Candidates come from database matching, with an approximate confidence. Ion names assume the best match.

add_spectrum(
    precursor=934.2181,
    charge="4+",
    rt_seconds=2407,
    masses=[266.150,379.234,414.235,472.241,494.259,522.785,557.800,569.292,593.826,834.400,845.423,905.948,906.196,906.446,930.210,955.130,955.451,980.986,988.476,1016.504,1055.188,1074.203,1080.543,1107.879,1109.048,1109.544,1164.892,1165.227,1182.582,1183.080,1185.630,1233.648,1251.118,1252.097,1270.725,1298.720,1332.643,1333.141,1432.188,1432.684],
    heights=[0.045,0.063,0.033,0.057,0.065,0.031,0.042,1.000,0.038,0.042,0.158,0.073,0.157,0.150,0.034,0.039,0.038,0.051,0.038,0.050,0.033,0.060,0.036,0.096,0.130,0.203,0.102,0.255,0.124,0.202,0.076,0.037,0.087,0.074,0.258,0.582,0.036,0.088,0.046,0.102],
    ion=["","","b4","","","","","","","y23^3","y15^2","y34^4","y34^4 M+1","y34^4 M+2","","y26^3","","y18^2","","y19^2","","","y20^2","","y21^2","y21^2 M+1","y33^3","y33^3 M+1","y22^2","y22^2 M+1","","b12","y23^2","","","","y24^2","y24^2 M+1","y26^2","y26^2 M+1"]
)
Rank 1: IKGDTGSLVAQYHFGQAGVDSLRPYVEGGFGHQSR
Assignment confidence: high
Other candidates: none
Mods: none | Formula: C165H249N49O51 | Explained intensity: 46% | Residues the ladder does not order: G3-D4, T5-V9, A10-Q11, G18-D20, S21-R35

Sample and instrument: Proteolytic enzyme: trypsin. Spectra from Q Exactive.